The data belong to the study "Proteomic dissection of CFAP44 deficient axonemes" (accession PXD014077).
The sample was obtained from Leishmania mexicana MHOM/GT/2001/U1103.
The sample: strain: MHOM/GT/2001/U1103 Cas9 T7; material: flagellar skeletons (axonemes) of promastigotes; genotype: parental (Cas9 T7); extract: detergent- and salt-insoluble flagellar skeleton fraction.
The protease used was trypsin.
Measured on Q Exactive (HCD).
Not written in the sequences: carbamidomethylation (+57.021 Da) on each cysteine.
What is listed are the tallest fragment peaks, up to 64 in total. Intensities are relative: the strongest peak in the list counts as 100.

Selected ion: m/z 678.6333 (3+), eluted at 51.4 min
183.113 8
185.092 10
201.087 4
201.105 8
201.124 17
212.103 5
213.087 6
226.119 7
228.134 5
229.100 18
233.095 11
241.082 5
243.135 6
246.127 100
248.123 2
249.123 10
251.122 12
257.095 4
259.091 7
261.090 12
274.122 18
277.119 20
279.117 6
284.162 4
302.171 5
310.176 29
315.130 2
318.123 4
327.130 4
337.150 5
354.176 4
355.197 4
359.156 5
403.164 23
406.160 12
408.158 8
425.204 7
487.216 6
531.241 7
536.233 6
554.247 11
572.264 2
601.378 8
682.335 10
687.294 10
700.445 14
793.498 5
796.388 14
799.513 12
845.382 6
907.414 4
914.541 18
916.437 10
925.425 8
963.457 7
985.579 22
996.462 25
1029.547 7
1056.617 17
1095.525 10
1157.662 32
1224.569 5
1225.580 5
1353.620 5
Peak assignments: [(310.176, "y2 +YK"), (425.204, "y3 +D"), (554.247, "y4 +E"), (682.335, "y5 +K"), (796.388, "y6 +N"), (925.425, "y7 +E"), (996.462, "y8 +A"), (1095.525, "y9 +V"), (1224.569, "y10 +E"), (1353.620, "y11 +E"), (274.122, "b2 +CL"), (403.164, "b3 +E"), (536.233, "y4-H2O"), (907.414, "y7-H2O"), (246.127, "a2"), (315.130, "int AEN"), (406.160, "int FEE"), (408.158, "int EMF"), (487.216, "int NKED"), (1225.580, "y10 isotope")]
Possible identities:
* CLEMFEEVAENKEDYK, probability 99%
Molecular formula: C87H132N20O32S2
Precursor error: +1.1 ppm
Share of listed intensity explained: 44%
Bond coverage: 12 of 15
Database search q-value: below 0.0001
Probably mixed in: TVTAADVVNALRK, charge 2, m/z 679.39; its peaks: b2 201.124, b3 302.171, y5 601.378, y6 700.445, y7 799.513, y8 914.541, y9 985.579, y10 1056.617, y11 1157.662